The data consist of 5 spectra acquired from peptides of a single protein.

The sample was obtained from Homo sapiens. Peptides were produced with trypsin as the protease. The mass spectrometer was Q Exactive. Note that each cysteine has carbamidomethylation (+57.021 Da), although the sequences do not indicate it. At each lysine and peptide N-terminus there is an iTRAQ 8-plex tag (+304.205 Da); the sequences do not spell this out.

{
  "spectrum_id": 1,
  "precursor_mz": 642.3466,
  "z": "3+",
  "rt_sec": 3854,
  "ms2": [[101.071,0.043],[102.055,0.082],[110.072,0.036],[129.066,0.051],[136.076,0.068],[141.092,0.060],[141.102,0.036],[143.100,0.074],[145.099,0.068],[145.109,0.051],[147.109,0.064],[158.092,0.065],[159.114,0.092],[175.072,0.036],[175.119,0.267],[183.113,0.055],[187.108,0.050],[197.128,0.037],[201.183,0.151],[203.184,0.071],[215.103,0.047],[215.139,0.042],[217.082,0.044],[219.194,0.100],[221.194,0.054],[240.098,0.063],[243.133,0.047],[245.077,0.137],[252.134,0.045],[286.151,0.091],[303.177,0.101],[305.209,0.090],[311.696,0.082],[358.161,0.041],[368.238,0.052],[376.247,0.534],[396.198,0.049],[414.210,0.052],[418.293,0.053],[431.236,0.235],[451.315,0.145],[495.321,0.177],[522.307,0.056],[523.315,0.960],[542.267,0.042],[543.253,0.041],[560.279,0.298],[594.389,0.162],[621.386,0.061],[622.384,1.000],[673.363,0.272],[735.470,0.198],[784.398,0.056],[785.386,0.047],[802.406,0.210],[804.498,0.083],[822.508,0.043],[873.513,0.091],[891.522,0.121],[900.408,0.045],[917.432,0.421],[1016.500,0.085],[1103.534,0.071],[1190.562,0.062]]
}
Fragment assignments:
  175.12 y1+ +R
  303.18 y2+ +Q
  431.24 y3+ +Q
  560.28 y4+ +E
  673.36 y5+ +L
  802.41 y6+ +E
  917.43 y7+ +D
  1016.50 y8+ +V
  1103.53 y9+ +S
  1190.56 y10+ +S
  376.25 b1+ +A
  523.32 b2+ +F
  622.38 b3+ +V
  735.47 b4+ +L
  822.51 b5+ +S
  158.09 y1-NH3+
  286.15 y2-NH3+
  414.21 y3-NH3+
  542.27 y4-H2O+
  543.25 y4-NH3+
  784.40 y6-H2O+
  785.39 y6-NH3+
  900.41 y7-NH3+
  804.50 b5-H2O+
  891.52 b6-H2O+
  495.32 a2+
  594.39 a3+
  159.11 int(SV-CO)
  175.07 int(SS)
  187.11 int(SV)
  215.10 int(VD)
  215.14 int(EL-CO)
  217.08 int(DE-CO)
  243.13 int(EL)
  245.08 int(DE)
  358.16 int(DEL)
  101.07 imm(Q)
  102.06 imm(E)
Peptide: AFVLSSVDELEQQR (prob. 99%)

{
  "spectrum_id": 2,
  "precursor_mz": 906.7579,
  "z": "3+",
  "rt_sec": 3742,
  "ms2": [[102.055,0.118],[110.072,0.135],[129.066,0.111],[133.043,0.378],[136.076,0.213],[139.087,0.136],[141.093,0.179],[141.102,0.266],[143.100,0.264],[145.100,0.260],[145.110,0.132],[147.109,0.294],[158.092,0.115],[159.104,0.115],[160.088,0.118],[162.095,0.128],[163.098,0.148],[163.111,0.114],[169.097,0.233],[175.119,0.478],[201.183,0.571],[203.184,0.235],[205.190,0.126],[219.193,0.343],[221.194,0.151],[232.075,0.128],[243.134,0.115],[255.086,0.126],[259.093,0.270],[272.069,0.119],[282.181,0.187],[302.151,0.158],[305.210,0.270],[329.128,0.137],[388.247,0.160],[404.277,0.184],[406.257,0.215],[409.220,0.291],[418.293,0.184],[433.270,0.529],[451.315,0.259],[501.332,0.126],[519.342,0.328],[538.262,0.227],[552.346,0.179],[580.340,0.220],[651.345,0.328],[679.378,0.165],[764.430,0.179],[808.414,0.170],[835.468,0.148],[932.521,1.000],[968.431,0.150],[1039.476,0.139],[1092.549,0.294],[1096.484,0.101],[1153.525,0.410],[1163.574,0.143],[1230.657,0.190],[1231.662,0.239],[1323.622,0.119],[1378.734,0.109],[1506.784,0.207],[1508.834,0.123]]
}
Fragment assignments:
  175.12 y1+ +R
  409.22 y3+ +YA
  538.26 y4+ +E
  651.35 y5+ +L
  764.43 y6+ +L
  835.47 y7+ +A
  932.52 y8+ +P
  1092.55 y9+ +C
  1163.57 y10+ +A
  1323.62 y11+ +C
  406.26 b1+ +T
  519.34 b2+ +L
  679.38 b3+ +C
  808.41 b4+ +E
  1039.48 b6+ +CA
  1153.53 b8+ +GG
  158.09 y1-NH3+
  501.33 b2-H2O+
  282.18 int(PAL)
  329.13 int(ACP)
  102.06 imm(E)
  133.04 imm(C(cam))
  136.08 imm(Y)
  305.21 whole tag
Peptide: TLCECAGGLECACPALLEYAR (prob. 99%)

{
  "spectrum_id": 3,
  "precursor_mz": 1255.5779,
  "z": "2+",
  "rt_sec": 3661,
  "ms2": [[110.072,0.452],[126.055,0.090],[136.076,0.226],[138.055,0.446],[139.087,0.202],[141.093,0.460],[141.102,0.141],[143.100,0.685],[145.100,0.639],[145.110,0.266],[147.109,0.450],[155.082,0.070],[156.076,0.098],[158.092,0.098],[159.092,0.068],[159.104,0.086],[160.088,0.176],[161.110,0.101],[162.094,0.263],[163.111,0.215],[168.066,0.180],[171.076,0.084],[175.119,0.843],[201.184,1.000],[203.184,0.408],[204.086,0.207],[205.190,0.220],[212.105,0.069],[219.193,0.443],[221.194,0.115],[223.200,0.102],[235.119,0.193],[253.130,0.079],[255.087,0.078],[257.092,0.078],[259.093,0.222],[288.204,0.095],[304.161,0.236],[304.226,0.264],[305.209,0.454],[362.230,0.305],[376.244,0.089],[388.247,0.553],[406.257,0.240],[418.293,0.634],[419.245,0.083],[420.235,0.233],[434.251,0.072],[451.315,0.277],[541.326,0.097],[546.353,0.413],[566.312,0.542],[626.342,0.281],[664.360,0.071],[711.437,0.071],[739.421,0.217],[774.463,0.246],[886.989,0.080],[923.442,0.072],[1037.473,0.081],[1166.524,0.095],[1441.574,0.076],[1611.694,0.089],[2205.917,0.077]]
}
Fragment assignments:
  175.12 y1+ +R
  288.20 y2+ +L
  419.25 y3+ +M
  566.31 y4+ +F
  923.44 y8+
  1037.47 y9+ +N
  1166.52 y10+ +E
  1441.57 y12+ +CD
  1611.69 y14+ +GI
  406.26 b1+ +T
  626.34 b3+ +YG
  739.42 b4+ +L
  158.09 y1-NH3+
  2205.92 b17-NH3+
  541.33 a2+
  711.44 a4+
  136.08 imm(Y)
Peptide: TYGLCGICDENGANDFMLR (prob. 99%)

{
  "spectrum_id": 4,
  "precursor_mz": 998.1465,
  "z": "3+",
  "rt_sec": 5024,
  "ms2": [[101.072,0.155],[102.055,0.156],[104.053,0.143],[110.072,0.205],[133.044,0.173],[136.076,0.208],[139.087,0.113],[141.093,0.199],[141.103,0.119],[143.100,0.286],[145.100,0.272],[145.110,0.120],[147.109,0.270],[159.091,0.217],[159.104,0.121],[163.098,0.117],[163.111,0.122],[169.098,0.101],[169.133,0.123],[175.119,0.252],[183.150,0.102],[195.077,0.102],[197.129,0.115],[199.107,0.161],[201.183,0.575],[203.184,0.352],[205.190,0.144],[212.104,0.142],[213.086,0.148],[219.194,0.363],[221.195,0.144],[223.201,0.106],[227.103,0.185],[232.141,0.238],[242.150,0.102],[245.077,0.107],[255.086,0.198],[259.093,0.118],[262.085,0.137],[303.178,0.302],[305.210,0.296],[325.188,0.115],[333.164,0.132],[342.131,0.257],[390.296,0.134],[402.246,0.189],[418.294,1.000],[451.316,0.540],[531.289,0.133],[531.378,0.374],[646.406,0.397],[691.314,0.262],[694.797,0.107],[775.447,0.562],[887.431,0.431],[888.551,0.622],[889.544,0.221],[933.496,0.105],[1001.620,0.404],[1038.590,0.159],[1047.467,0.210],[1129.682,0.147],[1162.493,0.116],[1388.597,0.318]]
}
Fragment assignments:
  175.12 y1+ +R
  232.14 y2+ +G
  303.18 y3+ +A
  402.25 y4+ +V
  531.29 y5+ +E
  691.31 y6+ +C
  887.43 y8+ +PV
  1047.47 y9+ +C
  1162.49 y10+ +D
  1388.60 y12+ +PE
  694.80 y12++
  418.29 b1+ +I
  531.38 b2+ +L
  646.41 b3+ +D
  775.45 b4+ +E
  1001.62 b6+ +LL
  1129.68 b7+ +Q
  390.30 a1+
  169.13 int(PV-CO)
  197.13 int(PV)
  199.11 int(PE-CO)
  213.09 int(DP)
  227.10 int(PE)
  242.15 int(LQ)
  245.08 int(DE)
  262.09 int(TC)
  342.13 int(DPE)
  101.07 imm(Q)
  102.06 imm(E)
  133.04 imm(C(cam))
  305.21 whole tag
Peptide: ILDELLQTCVDPEDCPVCEVAGR (prob. 99%)

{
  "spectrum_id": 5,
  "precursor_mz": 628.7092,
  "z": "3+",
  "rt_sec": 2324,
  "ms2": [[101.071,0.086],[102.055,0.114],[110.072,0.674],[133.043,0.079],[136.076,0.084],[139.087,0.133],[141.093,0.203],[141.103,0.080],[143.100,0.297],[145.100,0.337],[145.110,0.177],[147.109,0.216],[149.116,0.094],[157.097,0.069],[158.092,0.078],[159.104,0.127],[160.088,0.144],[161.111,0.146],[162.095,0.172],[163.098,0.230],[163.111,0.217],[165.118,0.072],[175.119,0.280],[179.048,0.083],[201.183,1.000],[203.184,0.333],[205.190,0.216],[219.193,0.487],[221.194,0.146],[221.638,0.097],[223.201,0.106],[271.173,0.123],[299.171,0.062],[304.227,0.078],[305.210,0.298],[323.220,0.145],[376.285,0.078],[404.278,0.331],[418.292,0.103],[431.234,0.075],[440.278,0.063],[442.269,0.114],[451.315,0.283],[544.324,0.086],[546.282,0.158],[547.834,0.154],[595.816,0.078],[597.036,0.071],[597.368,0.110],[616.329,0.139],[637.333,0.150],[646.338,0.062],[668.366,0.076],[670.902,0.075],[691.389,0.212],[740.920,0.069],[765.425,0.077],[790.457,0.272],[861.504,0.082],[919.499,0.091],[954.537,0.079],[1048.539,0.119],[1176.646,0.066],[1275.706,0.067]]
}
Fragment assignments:
  175.12 y1+ +R
  431.23 y3+ +QQ
  544.32 y4+ +I
  691.39 y5+ +F
  790.46 y6+ +V
  919.50 y7+ +E
  1048.54 y8+ +E
  740.92 y9++ +K
  404.28 b1+ +V
  547.83 b4++ +KEE
  597.37 b5++ +V
  670.90 b6++ +F
  158.09 y1-NH3+
  376.29 a1+
  101.07 imm(Q)
  102.06 imm(E)
  305.21 whole tag
Peptide: VKEEVFIQQR (prob. 99%)

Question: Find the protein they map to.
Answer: von Willebrand factor (VWF, P04275).